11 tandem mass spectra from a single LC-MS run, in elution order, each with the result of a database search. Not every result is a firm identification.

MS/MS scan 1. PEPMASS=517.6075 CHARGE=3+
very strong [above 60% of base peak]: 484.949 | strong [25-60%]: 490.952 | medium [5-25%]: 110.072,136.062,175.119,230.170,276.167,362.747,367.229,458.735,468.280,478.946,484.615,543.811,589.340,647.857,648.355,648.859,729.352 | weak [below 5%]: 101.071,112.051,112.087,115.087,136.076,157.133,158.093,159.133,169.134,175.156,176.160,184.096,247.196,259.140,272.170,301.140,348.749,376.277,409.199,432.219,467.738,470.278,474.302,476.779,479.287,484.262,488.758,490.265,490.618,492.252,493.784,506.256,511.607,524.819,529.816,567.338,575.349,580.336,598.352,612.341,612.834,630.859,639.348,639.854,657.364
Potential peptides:
* [TMT6plex]-HK[TMT6plex]PGS[Phospho]TETR (98%)
Modifications: a TMT 6/10/11-plex tag on the N-terminus, a TMT 6/10/11-plex tag on K2 and phosphorylation on S5 | Explained intensity: 54% | Backbone bonds with an ion: 5 of 8
Fragment matches:
parent-H3PO4+++: 484.949
y2: 276.167
cleaved tag: 230.170
b7-H3PO4++: 589.340
y1: 175.119
Imm-H: 110.072
b2++: 362.747
y7-H3PO4: 729.352
y8-H3PO4++: 543.811
b1: 367.229
Imm-R-NH3: 112.087
y1-NH3: 158.093
y4: 506.256
b6-H3PO4++: 524.819
y2-NH3: 259.140
parent-H2O+++: 511.607

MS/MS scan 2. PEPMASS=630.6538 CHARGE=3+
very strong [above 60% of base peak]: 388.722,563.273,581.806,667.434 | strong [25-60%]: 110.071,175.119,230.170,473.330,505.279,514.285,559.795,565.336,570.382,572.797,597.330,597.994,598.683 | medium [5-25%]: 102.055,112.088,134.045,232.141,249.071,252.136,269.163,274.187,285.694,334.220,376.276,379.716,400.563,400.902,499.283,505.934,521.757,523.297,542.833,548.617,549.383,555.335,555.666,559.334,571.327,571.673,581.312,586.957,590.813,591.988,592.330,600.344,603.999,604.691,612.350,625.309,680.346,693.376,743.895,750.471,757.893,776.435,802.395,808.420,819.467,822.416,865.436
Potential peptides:
* [TMT6plex]-HRPSS[Phospho]PAT[Phospho]PPPK[TMT6plex] (95%)
* [TMT6plex]-HRPS[Phospho]SPAT[Phospho]PPPK[TMT6plex] (5%)
Positional isomers that this scan does not fully resolve.
Modifications: a TMT 6/10/11-plex tag on the N-terminus, phosphorylation on S5, phosphorylation on T8 and a TMT 6/10/11-plex tag on K12 | Explained intensity: 37% | Backbone bonds with an ion: 5 of 11
Fragment matches, taking the likeliest candidate:
b8-H3PO4++: 563.273
y4: 667.434
b5-H3PO4++: 388.722
parent-H3PO4+++: 597.994
y3: 570.382
y2: 473.330
Imm-H: 110.071
cleaved tag: 230.170
y1: 376.276
y4++: 334.220
b5-H3PO4: 776.435
y3++: 285.694
b7++: 521.757
y5-H3PO4: 750.471
Imm-R-NH3: 112.088

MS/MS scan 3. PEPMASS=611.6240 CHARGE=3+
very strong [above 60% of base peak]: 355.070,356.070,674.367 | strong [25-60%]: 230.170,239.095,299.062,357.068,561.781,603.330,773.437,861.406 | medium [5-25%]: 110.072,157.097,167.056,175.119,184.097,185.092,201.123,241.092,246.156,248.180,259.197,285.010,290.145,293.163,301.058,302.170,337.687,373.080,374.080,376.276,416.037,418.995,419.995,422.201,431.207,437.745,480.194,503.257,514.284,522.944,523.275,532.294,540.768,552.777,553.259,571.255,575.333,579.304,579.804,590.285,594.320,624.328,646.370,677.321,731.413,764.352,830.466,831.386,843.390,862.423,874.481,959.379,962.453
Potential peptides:
* [TMT6plex]-SQSAAVTPSSSTSS[Phospho]AR (40%)
* [TMT6plex]-SQSAAVTPSSSTS[Phospho]SAR (30%)
* [TMT6plex]-SQSAAVTPSSST[Phospho]SSAR (20%)
* [TMT6plex]-SQSAAVTPSSS[Phospho]TSSAR (10%)
Positional isomers that this scan does not fully resolve.
Fragment matches, taking the likeliest candidate:
b5: 674.367
y9-H3PO4: 861.406
b4: 603.330
b6: 773.437
cleaved tag: 230.170
y1: 175.119
b7: 874.481
y8-H3PO4: 764.352
y9: 959.379
b3: 532.294
y9-H3PO4++: 431.207
y7-H3PO4: 677.321
y2: 246.156
b3-H2O: 514.284
y9++: 480.194
a5: 646.370
a4: 575.333
y6-H3PO4: 590.285
y5-H3PO4: 503.257
y10-H3PO4: 962.453

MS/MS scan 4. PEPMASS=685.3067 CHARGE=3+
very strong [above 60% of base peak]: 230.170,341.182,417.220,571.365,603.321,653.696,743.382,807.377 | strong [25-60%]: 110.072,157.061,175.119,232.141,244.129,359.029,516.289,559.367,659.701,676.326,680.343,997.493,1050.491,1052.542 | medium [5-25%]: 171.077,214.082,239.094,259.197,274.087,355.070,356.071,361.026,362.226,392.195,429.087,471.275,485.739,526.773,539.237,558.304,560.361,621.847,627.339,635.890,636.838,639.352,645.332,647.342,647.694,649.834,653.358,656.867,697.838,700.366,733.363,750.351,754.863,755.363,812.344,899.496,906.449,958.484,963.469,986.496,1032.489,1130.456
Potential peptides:
* [TMT6plex]-ATS[Phospho]SSSSSSGVGM[Oxidation]SVGQGR (30%)
* [TMT6plex]-AT[Phospho]SSSSSSSGVGM[Oxidation]SVGQGR (25%)
* [TMT6plex]-ATSS[Phospho]SSSSSGVGM[Oxidation]SVGQGR (20%)
* [TMT6plex]-ATSSS[Phospho]SSSSGVGM[Oxidation]SVGQGR (10%)
Positional isomers that this scan does not fully resolve.
Fragment matches, taking the likeliest candidate:
y8-CH4SO: 743.382
y8: 807.377
y4: 417.220
y6: 603.321
cleaved tag: 230.170
y1: 175.119
internal SGV: 244.129
y2: 232.141
y5: 516.289
y11: 1050.491
y9: 906.449
y10: 963.469
y7: 750.351
y11-H2O: 1032.489
b4-H3PO4: 558.304
b6-H2O: 812.344
b3-H3PO4: 471.275
y11-CH4SO: 986.496
b10-H2O: 1130.456

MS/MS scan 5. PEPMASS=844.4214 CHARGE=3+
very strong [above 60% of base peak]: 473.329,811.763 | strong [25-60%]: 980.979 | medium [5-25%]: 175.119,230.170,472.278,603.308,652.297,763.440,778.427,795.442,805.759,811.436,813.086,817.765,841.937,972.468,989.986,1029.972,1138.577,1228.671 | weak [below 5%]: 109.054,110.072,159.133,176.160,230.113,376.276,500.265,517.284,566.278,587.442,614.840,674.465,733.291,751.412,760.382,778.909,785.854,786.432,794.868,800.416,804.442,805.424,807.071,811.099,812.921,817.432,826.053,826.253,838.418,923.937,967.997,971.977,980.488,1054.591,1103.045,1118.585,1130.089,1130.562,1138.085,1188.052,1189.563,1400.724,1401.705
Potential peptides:
* [TMT6plex]-K[TMT6plex]SPGGGGNDGDRGS[Phospho]YDPK[TMT6plex] (99%)
Modifications: a TMT 6/10/11-plex tag on the N-terminus, a TMT 6/10/11-plex tag on K1, phosphorylation on S14 and a TMT 6/10/11-plex tag on K18 | Explained intensity: 60% | Backbone bonds with an ion: 8 of 17
Fragment matches:
parent-H3PO4+++: 811.763
y2: 473.329
b16-H3PO4++: 980.979
cleaved tag: 230.170
b16++: 1029.972
y9-H3PO4++: 603.308
b14-H3PO4++: 841.937
b9: 1228.671
y9++: 652.297
b15++: 972.468
parent-H2O+++: 838.418
y7-H3PO4++: 517.284
b11: 1400.724
b2: 674.465
y1: 376.276
y7++: 566.278
y4: 751.412
b12++: 778.909
b9++: 614.840
y17-H3PO4++: 923.937

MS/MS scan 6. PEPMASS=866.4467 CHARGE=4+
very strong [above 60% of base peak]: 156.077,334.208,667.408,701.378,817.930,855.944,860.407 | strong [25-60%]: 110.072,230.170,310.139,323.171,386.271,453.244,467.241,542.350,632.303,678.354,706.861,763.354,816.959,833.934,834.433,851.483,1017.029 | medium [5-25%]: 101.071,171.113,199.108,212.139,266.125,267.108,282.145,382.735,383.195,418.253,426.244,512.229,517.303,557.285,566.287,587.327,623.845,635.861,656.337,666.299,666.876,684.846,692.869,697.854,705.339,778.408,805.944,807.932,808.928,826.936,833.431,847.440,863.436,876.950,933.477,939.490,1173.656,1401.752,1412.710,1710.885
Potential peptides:
* [TMT6plex]-RPTT[Phospho]PAPTPTTPPQPPDPSK[TMT6plex]PPPGPMQH (80%)
* [TMT6plex]-RPT[Phospho]TPAPTPTTPPQPPDPSK[TMT6plex]PPPGPMQH (10%)
Positional isomers that this scan does not fully resolve.
Fragment matches, taking the likeliest candidate:
y8: 860.407
b4-H3PO4++: 334.208
y11++: 701.378
b4-H3PO4: 667.408
y1: 156.077
y14++: 855.944
b6++: 467.241
internal PPQPPD: 632.303
internal PPQ: 323.171
y17++: 1017.029
Imm-H: 110.072
b1: 386.271
cleaved tag: 230.170
b11-H2O++: 706.861
y7: 763.354
internal PPD: 310.139
internal PPDPSK[TMT6plex]: 851.483
internal PSK[TMT6plex]: 542.350
y17+++: 678.354
y11: 1401.752
b14++: 876.950
y6: 666.299
b8-H2O++: 557.285
b6: 933.477
y2-NH3: 267.108
y4: 512.229
Imm-Q: 101.071
b5-H3PO4++: 382.735
b11-H2O: 1412.710
internal PT: 199.108
b6-H3PO4++: 418.253
b8++: 566.287
b4++: 383.195
y14: 1710.885
b8-H3PO4++: 517.303
internal PT-CO: 171.113
b11-H3PO4++: 666.876
y11-NH3++: 692.869
b10-H2O++: 656.337
y2-H2O: 266.125

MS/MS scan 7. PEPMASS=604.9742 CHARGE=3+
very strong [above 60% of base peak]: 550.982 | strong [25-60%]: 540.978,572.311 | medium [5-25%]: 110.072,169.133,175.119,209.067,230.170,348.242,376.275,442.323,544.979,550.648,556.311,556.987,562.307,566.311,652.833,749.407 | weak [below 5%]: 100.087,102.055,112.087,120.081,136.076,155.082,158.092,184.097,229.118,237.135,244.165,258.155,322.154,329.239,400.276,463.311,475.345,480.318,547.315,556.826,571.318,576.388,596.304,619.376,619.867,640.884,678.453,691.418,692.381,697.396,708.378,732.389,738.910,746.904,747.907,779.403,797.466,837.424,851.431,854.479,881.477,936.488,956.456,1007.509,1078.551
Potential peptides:
* [TMT6plex]-VIPRPVMAGSSS[Phospho]M[Oxidation]R (35%)
* [TMT6plex]-VIPRPVMAGSS[Phospho]SM[Oxidation]R (25%)
* [TMT6plex]-VIPRPVMAGS[Phospho]SSM[Oxidation]R (25%)
Positional isomers that this scan does not fully resolve.
Fragment matches, taking the likeliest candidate:
parent-H3PO4+++: 572.311
cleaved tag: 230.170
y1: 175.119
b4++: 348.242
b2: 442.323
b4-NH3: 678.453
b1: 329.239
Imm-R-NH3: 112.087
y1-NH3: 158.092
y2-CH4SO: 258.155
b12-H3PO4++: 697.396
y2: 322.154

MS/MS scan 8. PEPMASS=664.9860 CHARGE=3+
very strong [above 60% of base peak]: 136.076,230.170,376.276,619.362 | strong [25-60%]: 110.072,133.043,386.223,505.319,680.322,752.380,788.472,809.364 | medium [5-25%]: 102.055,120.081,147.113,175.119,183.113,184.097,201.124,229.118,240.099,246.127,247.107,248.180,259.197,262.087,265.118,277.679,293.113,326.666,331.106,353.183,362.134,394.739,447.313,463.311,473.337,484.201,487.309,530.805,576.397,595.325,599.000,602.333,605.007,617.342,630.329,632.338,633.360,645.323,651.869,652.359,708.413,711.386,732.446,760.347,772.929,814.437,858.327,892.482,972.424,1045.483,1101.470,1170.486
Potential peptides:
* [TMT6plex]-SS[Phospho]PVEYEC[Carbamidomethyl]INEK[TMT6plex] (80%)
* [TMT6plex]-S[Phospho]SPVEYEC[Carbamidomethyl]INEK[TMT6plex] (15%)
Positional isomers that this scan does not fully resolve.
Fragment matches, taking the likeliest candidate:
y1: 376.276
cleaved tag: 230.170
y3: 619.362
Imm-Y: 136.076
b5: 809.364
y2: 505.319
Imm-C(cam): 133.043
b4: 680.322
b2-H3PO4: 386.223
Imm-E: 102.055
y4: 732.446
b7: 1101.470
b2: 484.201
internal EY: 293.113
y3-NH3: 602.333
b6: 972.424
y2-H2O: 487.309
y5: 892.482
internal VE: 229.118
internal EY-CO: 265.118
b5-H3PO4: 711.386
internal VE-CO: 201.124

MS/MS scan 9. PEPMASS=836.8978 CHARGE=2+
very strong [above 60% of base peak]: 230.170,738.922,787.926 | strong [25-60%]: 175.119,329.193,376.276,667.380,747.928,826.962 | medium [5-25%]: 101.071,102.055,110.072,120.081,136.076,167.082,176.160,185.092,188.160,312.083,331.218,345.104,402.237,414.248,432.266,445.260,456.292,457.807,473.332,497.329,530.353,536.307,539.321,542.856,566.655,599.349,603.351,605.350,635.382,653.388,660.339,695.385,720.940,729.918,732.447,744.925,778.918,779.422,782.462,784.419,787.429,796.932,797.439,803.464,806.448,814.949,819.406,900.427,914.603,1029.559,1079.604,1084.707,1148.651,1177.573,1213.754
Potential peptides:
* [TMT6plex]-TTPLAS[Phospho]PSLS[Phospho]PGR (70%)
* [TMT6plex]-TTPLAS[Phospho]PS[Phospho]LSPGR (15%)
Positional isomers that this scan does not fully resolve.
Fragment matches, taking the likeliest candidate:
cleaved tag: 230.170
parent-H3PO4++: 787.926
y1: 175.119
y3: 329.193
y7-H3PO4: 695.385
b6-H3PO4: 782.462
b2: 432.266
b1: 331.218
b2-H2O: 414.248

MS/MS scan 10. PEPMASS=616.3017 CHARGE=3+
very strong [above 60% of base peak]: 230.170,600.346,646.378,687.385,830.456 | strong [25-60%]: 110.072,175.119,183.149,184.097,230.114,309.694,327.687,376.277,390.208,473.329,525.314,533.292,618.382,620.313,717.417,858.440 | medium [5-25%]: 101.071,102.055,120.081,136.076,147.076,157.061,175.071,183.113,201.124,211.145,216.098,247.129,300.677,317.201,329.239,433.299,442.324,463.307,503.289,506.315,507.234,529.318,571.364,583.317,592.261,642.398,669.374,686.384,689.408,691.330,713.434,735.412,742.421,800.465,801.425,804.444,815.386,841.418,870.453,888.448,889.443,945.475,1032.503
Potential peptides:
* [TMT6plex]-SFS[Phospho]LASSGNSPISQR (98%)
Modifications: a TMT 6/10/11-plex tag on the N-terminus and phosphorylation on S3 | Explained intensity: 53% | Backbone bonds with an ion: 10 of 14
Fragment matches:
y5: 600.346
b4-H3PO4: 646.378
y6: 687.385
cleaved tag: 230.170
y3: 390.208
y1: 175.119
b3-H3PO4: 533.292
b5-H3PO4: 717.417
internal PI-CO: 183.149
y8: 858.440
Imm-F: 120.081
y4: 503.289
internal PI: 211.145
y6-H2O: 669.374
y9: 945.475
y8-NH3: 841.418
internal IS-H2O: 183.113
y7: 801.425
y10: 1032.503
b6-H3PO4: 804.444
internal SS-H2O: 157.061
b5: 815.386
b1: 317.201
internal SS-CO: 147.076
internal IS: 201.124
y5-NH3: 583.317
y5++: 300.677
Imm-Q: 101.071
internal SQ: 216.098
internal SS: 175.071

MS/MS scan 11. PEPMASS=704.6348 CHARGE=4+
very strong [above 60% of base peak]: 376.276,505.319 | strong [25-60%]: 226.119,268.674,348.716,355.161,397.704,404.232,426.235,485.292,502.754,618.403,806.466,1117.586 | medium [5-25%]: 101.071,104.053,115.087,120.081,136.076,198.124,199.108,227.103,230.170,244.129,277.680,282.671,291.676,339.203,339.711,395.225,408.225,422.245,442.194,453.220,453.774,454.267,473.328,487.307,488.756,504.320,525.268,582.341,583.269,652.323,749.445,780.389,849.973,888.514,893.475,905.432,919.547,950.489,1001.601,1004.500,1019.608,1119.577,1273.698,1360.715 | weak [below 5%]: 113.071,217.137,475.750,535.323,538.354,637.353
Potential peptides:
* [TMT6plex]-VSS[Phospho]PPQVLPQLSPEQLGMIEK[TMT6plex] (70%)
* [TMT6plex]-VS[Phospho]SPPQVLPQLSPEQLGMIEK[TMT6plex] (25%)
Positional isomers that this scan does not fully resolve.
Fragment matches, taking the likeliest candidate:
y2: 505.319
y1: 376.276
y5: 806.466
y3: 618.403
internal PQ: 226.119
b3-H3PO4: 485.292
internal PEQ: 355.161
b8: 1117.586
internal PQLS: 426.235
b6: 905.432
y5-NH3++: 395.225
internal LPQ: 339.203
b7: 1004.500
y4: 749.445
cleaved tag: 230.170
internal PE: 227.103
y9: 1273.698
Imm-Q: 101.071
Imm-M: 104.053
y6: 919.547
y2-H2O: 487.307
internal PE-CO: 199.108
y13++: 849.973
internal PQ-CO: 198.124
b4-H3PO4: 582.341
b8-H3PO4: 1019.608
b3: 583.269
internal SPEQ: 442.194
internal PEQLG: 525.268
internal PPQVL: 535.323
y9++: 637.353

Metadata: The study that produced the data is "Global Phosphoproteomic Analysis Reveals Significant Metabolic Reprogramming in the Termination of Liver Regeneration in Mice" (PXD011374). Species: Mus musculus. Digested with trypsin. Mass spectrometer Q Exactive Plus, fragmentation HCD.